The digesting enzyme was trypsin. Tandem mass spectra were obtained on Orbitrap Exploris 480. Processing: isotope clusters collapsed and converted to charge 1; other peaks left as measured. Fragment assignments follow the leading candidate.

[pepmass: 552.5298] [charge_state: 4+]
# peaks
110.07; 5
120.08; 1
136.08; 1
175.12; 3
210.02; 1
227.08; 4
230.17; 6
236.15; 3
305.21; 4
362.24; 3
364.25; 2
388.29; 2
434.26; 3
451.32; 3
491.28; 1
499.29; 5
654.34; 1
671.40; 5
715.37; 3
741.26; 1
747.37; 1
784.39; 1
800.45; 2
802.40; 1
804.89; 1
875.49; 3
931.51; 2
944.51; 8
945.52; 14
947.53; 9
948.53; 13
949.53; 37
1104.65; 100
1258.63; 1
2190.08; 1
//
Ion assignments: {"y1": 175.12, "y8": 1258.63, "b1": 362.24, "b2": 499.29, "b4": 715.37, "b5": 802.40, "y5-H2O++": 491.28, "b5-H2O": 784.39, "imm(H)": 110.07, "imm(F)": 120.08, "imm(Y)": 136.08, "tag ion": 305.21}
Interpretation: [TMTpro]-GHTDSFGSDK[TMTpro]YNDR (very likely)
Modified residues: a TMTpro tag on the N-terminus and a TMTpro tag on K10 | Molecular formula: C82[13C]14H145N23[15N]4O32 | Theoretical neutral mass: 2206.0900 Da | Precursor mass error: +0.0 ppm | Bonds covered: 6 of 13 | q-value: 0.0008 | Measured neutral mass: 2206.090 Da | Residues whose order the peaks leave open: T3-D4, G7-D13